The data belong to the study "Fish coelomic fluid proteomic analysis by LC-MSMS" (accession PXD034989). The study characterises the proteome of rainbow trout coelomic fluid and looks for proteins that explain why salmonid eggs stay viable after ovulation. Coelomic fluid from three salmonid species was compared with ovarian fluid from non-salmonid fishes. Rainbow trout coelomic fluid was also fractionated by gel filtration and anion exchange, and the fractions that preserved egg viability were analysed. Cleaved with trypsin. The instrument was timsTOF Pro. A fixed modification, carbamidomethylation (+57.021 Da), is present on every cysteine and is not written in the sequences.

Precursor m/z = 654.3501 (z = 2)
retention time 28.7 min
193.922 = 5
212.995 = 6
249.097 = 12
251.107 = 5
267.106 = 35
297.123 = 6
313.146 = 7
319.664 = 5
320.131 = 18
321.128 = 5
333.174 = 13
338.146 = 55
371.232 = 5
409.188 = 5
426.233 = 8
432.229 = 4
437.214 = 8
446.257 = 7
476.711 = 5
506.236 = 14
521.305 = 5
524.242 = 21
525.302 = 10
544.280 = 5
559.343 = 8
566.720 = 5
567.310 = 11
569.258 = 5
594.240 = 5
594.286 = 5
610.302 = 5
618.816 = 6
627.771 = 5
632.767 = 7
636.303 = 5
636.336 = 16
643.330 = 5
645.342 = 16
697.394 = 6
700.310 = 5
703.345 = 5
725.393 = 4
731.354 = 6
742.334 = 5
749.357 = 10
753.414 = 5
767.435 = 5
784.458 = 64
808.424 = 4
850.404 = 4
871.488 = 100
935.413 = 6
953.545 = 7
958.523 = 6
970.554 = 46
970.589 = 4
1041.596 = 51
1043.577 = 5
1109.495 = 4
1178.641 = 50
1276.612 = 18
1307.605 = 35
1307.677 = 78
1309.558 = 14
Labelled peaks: 333.174 = y3, 446.257 = y4, 559.343 = y5, 784.458 = y7, 871.488 = y8, 970.554 = y9, 1041.596 = y10, 521.305 = y10^2, 1178.641 = y11, 267.106 = b2, 338.146 = b3, 437.214 = b4, 524.242 = b5, 749.357 = b7, 767.435 = y7-17, 953.545 = y9-17, 249.097 = b2-18, 320.131 = b3-18, 506.236 = b5-18, 731.354 = b7-18, 645.342 = prec-18^2, 426.233 = internal SPQL, 567.310 = internal PQLLD
Top hit: EHAVSPQLLDAK
Certainty: confident
Also possible: none
Modifications: none
Precursor mass error: -1.9 ppm
Explained intensity: 62%
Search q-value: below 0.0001